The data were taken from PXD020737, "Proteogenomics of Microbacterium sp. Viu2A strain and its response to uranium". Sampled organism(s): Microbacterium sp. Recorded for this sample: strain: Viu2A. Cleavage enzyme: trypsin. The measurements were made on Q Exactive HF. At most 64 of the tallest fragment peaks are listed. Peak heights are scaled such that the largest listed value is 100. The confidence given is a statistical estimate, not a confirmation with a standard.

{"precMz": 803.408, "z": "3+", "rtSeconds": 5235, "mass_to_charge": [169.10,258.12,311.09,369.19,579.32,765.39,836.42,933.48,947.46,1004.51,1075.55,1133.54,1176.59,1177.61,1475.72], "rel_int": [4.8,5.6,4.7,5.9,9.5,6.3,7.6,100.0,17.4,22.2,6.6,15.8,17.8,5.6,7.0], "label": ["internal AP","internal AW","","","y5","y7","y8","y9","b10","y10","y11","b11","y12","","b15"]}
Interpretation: GVEHGPTPTAWVTAAPAADFSAVR - 90%
Modified residues: none; Share of listed intensity explained: 93%; Backbone bonds with an ion: 9 of 23; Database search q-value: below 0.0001; Measured neutral mass: 2407.202 Da